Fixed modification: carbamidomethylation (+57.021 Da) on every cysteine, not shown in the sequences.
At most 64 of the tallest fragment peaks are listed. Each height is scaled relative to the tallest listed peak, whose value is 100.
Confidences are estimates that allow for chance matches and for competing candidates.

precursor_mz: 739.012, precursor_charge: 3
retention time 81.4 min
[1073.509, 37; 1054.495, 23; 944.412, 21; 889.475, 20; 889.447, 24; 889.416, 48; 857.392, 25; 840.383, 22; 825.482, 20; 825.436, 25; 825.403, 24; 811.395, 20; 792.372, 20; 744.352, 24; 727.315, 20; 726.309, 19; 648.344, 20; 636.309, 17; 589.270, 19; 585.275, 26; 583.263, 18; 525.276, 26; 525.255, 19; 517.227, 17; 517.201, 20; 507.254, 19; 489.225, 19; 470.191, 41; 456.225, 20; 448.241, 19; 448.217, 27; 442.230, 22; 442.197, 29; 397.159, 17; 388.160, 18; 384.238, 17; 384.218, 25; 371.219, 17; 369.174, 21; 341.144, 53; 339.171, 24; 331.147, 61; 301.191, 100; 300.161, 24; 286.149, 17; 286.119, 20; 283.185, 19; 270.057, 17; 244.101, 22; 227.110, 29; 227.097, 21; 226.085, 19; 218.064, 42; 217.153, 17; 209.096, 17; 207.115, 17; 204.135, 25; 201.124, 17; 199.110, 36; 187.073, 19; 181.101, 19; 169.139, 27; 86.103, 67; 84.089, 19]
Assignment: CGLGELNIPENEPGSSIM[Oxidation]PGK
Assignment confidence: high, 99%
Next best: none found
Molecular formula: C92H151N25O34S2 | Theoretical neutral mass: 2214.0297 Da | Intensity explained: 38% | Taxon: Helicobacter pylori | Stretches of unproven order: C1-G2, L6-N7, P9-E12, G14-S15, S16-I17, G20-K21
Fragment assignments: 204.135 -> y2 +GK | 301.191 -> y3 +P | 448.217 -> y4 +M[Oxidation] | 648.344 -> y6 +SI | 792.372 -> y8 +GS | 889.447 -> y9 +P | 218.064 -> b2 +CG | 331.147 -> b3 +L | 388.160 -> b4 +G | 517.201 -> b5 +E | 744.352 -> b7 +LN | 857.392 -> b8 +I | 726.309 -> b7-H2O | 727.315 -> b7-NH3 | 840.383 -> b8-NH3 | 300.161 -> LGE internal | 341.144 -> PEN internal | 442.230 -> PGSSI internal | 470.191 -> PENE internal | 589.270 -> PGSSIM[Oxidation] internal

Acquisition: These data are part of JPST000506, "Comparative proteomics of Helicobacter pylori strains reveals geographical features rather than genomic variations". Proteolysis: trypsin.